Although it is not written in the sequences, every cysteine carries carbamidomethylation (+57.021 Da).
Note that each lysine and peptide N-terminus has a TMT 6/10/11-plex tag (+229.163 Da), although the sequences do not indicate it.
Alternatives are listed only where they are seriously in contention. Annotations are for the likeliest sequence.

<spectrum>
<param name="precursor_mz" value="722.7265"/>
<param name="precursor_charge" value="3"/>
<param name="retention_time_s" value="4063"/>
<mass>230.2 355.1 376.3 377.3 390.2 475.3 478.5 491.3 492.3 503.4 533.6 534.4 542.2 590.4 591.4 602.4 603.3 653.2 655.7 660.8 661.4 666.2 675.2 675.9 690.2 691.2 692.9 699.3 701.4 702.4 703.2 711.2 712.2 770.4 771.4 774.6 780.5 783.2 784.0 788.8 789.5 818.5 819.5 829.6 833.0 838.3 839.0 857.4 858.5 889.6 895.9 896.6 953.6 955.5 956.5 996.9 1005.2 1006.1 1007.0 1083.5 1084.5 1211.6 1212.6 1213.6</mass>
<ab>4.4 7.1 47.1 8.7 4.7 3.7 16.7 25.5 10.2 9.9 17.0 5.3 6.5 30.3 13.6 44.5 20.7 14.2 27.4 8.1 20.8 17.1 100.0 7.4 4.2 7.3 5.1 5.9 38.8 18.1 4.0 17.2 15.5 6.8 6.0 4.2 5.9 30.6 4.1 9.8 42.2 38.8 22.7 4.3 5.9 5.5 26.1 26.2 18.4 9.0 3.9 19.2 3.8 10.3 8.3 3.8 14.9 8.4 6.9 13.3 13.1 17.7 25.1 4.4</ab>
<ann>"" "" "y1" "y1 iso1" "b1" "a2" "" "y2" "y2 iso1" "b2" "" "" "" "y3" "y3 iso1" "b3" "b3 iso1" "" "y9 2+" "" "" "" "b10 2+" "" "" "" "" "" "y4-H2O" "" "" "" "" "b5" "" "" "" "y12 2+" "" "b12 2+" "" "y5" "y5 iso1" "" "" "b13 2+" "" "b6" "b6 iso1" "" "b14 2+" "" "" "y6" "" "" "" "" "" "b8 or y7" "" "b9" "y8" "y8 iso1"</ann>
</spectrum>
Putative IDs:
  CLVPASPEQHVEVDK | high
Modifications: only the fixed ones
Calculated monoisotopic mass: 2165.1556 Da
Cleavages seen: 11 of 14
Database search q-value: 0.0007
Neutral mass: 2165.158 Da

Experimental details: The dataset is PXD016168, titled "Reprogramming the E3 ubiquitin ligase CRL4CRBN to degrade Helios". The sample under study is from Homo sapiens. Cleavage enzyme: trypsin. Spectra were acquired by CID fragmentation; the instrument was Orbitrap Fusion Lumos. Low-resolution MS/MS; allow 0.5 m/z on fragment masses.